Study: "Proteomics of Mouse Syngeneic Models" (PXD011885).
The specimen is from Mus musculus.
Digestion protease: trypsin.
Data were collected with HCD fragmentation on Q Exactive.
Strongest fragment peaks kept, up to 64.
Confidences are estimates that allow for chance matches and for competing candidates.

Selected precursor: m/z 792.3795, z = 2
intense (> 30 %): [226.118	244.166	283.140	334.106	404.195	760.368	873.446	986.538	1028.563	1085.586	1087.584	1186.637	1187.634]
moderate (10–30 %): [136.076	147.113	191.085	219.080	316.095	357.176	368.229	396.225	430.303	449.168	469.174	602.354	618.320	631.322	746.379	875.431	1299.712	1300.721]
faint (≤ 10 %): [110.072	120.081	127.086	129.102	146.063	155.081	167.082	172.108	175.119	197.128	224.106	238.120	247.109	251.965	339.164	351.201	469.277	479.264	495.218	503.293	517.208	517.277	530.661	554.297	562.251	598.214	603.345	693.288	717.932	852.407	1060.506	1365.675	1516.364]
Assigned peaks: 147.113 [y1], 244.166 [y2], 404.195 [y3], 517.277 [y4], 631.322 [y5], 760.368 [y6], 873.446 [y7], 986.538 [y8], 1087.584 [y9], 1365.675 [y11], 219.080 [b2], 334.106 [b3], 598.214 [b5], 129.102 [y1-H2O], 316.095 [b3-H2O], 693.288 [b6-H2O], 191.085 [a2], 339.164 [IEN-H2O internal], 357.176 [IEN internal], 517.208 [ENIC(+57.02) internal], 136.076 [imm(Y)]
Hits:
  MSDYTIIENIC(+57.02)PK, 99%
Molecular formula: C68H110N16O23S2 | Precursor mass error: +4.6 ppm | Organism: Mus musculus | Neutral mass: 1582.744 Da
Looks chimeric with: GPQITGPSLEGDLGLK (2+), giving 155.081 [b2], 283.140 [b3], 396.225 [b4], 430.303 [y4], 602.354 [y6], 1028.563 [y10], 1085.586 [y11], 1186.637 [y12], 1299.712 [y13]